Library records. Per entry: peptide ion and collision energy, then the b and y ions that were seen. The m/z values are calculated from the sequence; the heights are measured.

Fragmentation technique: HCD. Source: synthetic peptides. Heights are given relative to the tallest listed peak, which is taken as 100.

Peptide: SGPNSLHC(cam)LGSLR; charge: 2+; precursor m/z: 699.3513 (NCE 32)
145.061|2 b2;
175.119|15 y1;
242.114|2 b3;
288.203|3 y2;
356.156|7 b4;
375.235|5 y3;
421.719|15 y7^2;
432.257|18 y4;
443.188|6 b5;
478.261|2 y8^2;
521.777|10 y9^2;
545.341|16 y5;
556.273|4 b6;
578.798|5 y10^2;
627.325|55 y11^2;
655.835|25 y12^2;
693.331|12 b7;
705.371|58 y6;
842.430|100 y7;
853.362|7 b8;
955.514|30 y8;
966.446|4 b9;
1023.468|2 b10;
1042.546|27 y9;
1156.589|14 y10;
1223.584|2 b12;
1253.642|2 y11;
1310.663|2 y12

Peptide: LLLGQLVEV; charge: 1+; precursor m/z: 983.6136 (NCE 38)
118.086|1 y1;
227.175|100 b2;
247.129|2 y2;
340.259|24 b3;
346.197|1 y3;
397.281|10 b4;
525.340|21 b5;
638.424|5 b6

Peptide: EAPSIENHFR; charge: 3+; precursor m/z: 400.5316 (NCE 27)
175.119|10 y1;
201.087|8 b2;
230.127|8 y3^2;
287.148|10 y4^2;
322.187|21 y2;
351.670|14 y5^2;
408.212|28 y6^2;
451.728|100 y7^2;
459.246|12 y3;
500.254|64 y8^2;
535.773|1 y9^2;
573.289|25 y4;
702.332|48 y5;
815.416|15 y6;
902.448|24 y7

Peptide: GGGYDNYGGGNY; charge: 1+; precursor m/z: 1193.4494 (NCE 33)
115.050|5 b2;
172.072|12 b3;
182.081|5 y1;
296.124|14 y2;
335.135|32 b4;
353.146|9 y3;
410.167|11 y4;
450.162|100 b5;
467.188|26 y5;
564.205|34 b6;
630.252|43 y6;
727.268|67 b7;
744.295|8 y7;
784.290|18 b8;
841.311|10 b9;
898.333|10 b10;
1012.375|5 b11

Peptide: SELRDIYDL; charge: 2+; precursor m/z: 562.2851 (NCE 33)
132.102|48 y1;
217.082|22 b2;
247.129|54 y2;
301.151|6 b5^2;
410.192|3 y3;
486.267|7 b4;
601.294|53 b5;
714.378|74 b6;
794.404|7 y6;
877.441|58 b7;
907.488|21 y7;
992.468|100 b8

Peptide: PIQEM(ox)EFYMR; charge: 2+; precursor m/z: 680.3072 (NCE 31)
175.119|52 y1;
211.144|65 b2;
306.159|16 y2;
339.203|43 b3;
446.688|3 y6^2;
468.245|11 b4;
469.223|27 y3;
575.239|11 y8^2;
616.291|38 y4;
631.781|12 y9^2;
745.334|31 y5;
892.369|29 y6;
1021.412|54 y7;
1149.470|100 y8;
1262.554|20 y9

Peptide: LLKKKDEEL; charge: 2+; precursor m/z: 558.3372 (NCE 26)
227.175|14 b2;
261.145|7 y2;
428.269|9 b7^2;
445.253|50 y7^2;
483.365|6 b4;
492.790|100 b8^2;
501.795|85 y8^2;
633.309|10 y5;
726.487|8 b6;
761.404|34 y6;
855.530|12 b7;
889.499|67 y7;
984.572|8 b8;
1002.583|7 y8

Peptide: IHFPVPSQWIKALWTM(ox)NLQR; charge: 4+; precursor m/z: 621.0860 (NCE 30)
175.119|17 y1;
251.150|67 b2;
303.178|19 y2;
389.716|6 b7^2;
398.219|100 b3;
416.262|9 y3;
530.305|69 y4;
594.340|76 b5;
630.001|9 y15^3;
638.845|21 y10^2;
677.340|31 y5;
695.375|6 y17^3;
695.387|6 y11^2;
702.893|15 b12^2;
759.435|8 b13^2;
778.388|34 y6;
788.427|25 y12^2;
852.456|25 y13^2;
852.475|25 b14^2;
895.972|6 y14^2;
906.483|8 b8;
944.499|20 y15^2;
964.467|24 y7;
1148.588|16 y9